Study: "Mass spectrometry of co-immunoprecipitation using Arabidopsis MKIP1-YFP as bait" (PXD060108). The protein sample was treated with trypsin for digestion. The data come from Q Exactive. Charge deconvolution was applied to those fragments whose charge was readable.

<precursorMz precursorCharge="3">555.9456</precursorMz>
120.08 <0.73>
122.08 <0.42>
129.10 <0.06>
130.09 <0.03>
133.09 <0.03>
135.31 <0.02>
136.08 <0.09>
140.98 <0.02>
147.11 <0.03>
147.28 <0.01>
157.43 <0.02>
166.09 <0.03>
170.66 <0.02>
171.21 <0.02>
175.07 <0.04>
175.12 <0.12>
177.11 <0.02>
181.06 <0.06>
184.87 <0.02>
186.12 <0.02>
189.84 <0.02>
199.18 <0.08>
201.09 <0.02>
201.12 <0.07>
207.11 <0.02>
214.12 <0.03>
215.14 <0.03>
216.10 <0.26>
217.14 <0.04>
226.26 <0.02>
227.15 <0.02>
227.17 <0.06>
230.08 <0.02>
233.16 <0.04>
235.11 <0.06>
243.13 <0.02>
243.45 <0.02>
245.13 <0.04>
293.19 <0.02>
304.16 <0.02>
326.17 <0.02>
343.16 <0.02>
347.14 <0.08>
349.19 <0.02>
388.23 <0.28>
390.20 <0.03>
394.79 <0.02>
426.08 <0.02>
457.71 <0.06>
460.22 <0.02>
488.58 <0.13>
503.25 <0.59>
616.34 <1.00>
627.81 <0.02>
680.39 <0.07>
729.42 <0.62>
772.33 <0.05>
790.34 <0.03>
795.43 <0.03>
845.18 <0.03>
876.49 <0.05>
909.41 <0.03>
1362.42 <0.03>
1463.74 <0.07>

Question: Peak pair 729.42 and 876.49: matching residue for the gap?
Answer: The gap amounts to 147.07; the matching residue is phenylalanine (F) at residue mass 147.07.

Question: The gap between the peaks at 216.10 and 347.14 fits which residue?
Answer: Between the peaks lies a gap of 131.04, matching methionine (M), for which the residue mass is 131.04.

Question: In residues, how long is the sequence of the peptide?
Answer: Length: 14 residues.

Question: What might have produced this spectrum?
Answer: SQMLENSFLIDNVR
Reliability: 99%

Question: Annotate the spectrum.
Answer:
616.34 → y5
120.08 → Imm-F
729.42 → y6
503.25 → y4
388.23 → y3
216.10 → b2
175.12 → y1
199.18 → internal LI-CO
347.14 → b3
235.11 → internal SF
227.17 → internal LI
876.49 → y7
772.33 → b7-H2O
245.13 → internal ML
217.14 → internal ML-CO
214.12 → internal NV
790.34 → b7
215.14 → internal LE-CO
230.08 → internal DN
460.22 → b4
207.11 → internal SF-CO
343.16 → internal IDN
243.13 → internal LE
186.12 → internal NV-CO